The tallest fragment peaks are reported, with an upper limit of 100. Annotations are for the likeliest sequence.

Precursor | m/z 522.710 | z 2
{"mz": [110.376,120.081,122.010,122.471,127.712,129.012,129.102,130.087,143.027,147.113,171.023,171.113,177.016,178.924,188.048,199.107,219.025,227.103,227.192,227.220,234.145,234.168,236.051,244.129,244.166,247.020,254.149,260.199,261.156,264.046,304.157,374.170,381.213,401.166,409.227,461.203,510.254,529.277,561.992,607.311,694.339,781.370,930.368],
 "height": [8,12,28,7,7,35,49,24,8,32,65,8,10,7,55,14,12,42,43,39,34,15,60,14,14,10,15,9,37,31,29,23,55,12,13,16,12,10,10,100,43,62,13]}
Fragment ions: y1 147.113, y2 234.145, y3 381.213, y4 510.254, y5 607.311, y5++ 304.157, y6 694.339, y7 781.370, y8 930.368, b2 264.046, y1-H2O 129.102, y1-NH3 130.087, b2-NH3 247.020, a2 236.051, internal PE-CO 199.107, internal PE 227.103, internal PEF 374.170, internal SSPE 401.166, internal SPEF 461.203, imm(F) 120.081
Peptide call: NC(mmts)SSPEFSK, probability 0.99
Molecular formula: C42H65N11O16S2
Monoisotopic mass: 1043.4052 Da
Bond coverage: 8 of 8
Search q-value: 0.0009
Organism: Homo sapiens
Precursor neutral mass: 1043.405 Da
Order not shown by the fragments: none

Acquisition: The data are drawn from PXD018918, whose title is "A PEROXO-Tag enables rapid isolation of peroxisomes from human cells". Origin (species): Homo sapiens. The study introduces a peroxisome-targeted 3XHA epitope tag (PEROXO-Tag) and an anti-HA immunoprecipitation workflow for rapid isolation of peroxisomes from HEK293T cells, characterised by proteomics. Experimental condition: strain: HEK293T; material: whole-cell lysate; extract: none (whole-cell digest); pool: Control-PEROXO and HA-PEROXO cells combined, high pH fractionated. Enzyme used for proteolysis: trypsin. Mass spectrometer: Q Exactive HF-X.